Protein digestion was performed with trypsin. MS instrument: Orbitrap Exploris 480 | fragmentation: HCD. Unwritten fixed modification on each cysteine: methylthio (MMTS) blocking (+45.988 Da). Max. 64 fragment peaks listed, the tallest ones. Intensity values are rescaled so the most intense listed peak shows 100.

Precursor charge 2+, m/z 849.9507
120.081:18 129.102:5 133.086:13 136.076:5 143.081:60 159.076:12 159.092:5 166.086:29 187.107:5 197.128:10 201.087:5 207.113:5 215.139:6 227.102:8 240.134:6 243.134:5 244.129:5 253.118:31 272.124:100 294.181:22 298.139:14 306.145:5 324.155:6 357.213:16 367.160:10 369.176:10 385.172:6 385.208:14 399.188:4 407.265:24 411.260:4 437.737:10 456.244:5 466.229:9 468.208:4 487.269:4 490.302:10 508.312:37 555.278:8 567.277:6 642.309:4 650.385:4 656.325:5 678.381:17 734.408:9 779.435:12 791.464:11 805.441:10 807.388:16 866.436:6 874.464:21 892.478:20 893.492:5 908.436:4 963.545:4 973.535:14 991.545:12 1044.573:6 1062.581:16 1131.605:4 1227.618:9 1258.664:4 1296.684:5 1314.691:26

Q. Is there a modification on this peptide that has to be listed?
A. None.

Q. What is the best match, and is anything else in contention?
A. AAEIPPVLTPEASVASF, probability 0.99

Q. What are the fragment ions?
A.
* 120.081 = imm(F)
* 143.081 = b_2
* 159.076 = int. AS
* 166.086 = y_1
* 187.107 = int. SV
* 197.128 = int. PV
* 201.087 = int. AE
* 215.139 = int. LT
* 227.102 = int. PE
* 243.134 = int. EI
* 244.129 = a_3
* 253.118 = y_2
* 272.124 = b_3
* 294.181 = int. PPV
* 298.139 = int. PEA
* 306.145 = y_3-H2O
* 324.155 = y_3
* 357.213 = a_4
* 385.172 = int. PEAS
* 385.208 = b_4
* 399.188 = int. TPEA
* 407.265 = int. IPPV
* 411.260 = int. PVLT
* 508.312 = int. PPVLT
* 555.278 = int. PEASVA
* 650.385 = a_7
* 678.381 = b_7
* 791.464 = b_8
* 807.388 = y_8
* 908.436 = y_9
* 1258.664 = b_13-H2O
* 1296.684 = y_13-H2O
* 1314.691 = y_13

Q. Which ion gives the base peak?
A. The signal at m/z 272.124 is annotated b_3: the first 3 residues (AAE), charge 1+.

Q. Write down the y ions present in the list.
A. y1, y2, y3, y8, y9 and y13.

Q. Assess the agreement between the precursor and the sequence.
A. The deviation from the calculated m/z of 849.9511 is -0.4 ppm.

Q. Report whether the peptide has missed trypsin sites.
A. Missed cleavages: none.